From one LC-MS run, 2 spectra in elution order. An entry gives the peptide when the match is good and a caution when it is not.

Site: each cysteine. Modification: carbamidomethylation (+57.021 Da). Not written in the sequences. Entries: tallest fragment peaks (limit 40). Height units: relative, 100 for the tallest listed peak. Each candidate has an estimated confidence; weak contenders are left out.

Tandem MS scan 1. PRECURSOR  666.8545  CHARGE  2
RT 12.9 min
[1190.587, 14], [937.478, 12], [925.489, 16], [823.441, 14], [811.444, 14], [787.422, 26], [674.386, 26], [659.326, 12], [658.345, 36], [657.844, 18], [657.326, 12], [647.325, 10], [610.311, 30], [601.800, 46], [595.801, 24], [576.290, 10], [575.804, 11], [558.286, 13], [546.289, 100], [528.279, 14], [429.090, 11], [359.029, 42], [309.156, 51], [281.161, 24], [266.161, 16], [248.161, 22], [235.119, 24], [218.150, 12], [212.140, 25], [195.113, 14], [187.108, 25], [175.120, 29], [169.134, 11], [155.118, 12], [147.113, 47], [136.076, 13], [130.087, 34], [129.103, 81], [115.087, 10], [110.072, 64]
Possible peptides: not identified
Precursor neutral mass: 1331.694 Da

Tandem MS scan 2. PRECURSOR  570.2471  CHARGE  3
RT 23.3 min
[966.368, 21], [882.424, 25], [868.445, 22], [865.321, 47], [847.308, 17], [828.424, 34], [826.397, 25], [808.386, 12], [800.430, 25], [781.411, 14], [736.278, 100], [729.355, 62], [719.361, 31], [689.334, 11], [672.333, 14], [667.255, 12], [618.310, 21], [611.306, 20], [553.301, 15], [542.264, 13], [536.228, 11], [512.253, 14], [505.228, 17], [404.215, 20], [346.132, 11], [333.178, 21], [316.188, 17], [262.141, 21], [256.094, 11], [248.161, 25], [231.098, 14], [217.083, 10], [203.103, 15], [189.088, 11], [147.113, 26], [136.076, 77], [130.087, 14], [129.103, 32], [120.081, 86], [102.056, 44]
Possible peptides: unidentified
Precursor neutral mass: 1707.719 Da

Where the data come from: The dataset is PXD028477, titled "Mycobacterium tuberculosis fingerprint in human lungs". The study's record names Homo sapiens and Mycobacterium tuberculosis H37Rv. Proof-of-concept study testing whether pulmonary tuberculosis can be diagnosed from exhaled breath condensate (EBC) by detecting Mycobacterium tuberculosis lipids, lipoarabinomannan and proteins. Label-free proteomics compared individual EBCs from smear-positive adult TB patients and culture- or smear-positive children with healthy adults, healthy children and adults with bacterial pneumonia, and followed some children during anti-TB treatment. Experimental condition: material: exhaled breath condensate; extract: total protein, trypsin digest. The protease used was trypsin. The instrument in this experiment was Q Exactive HF-X.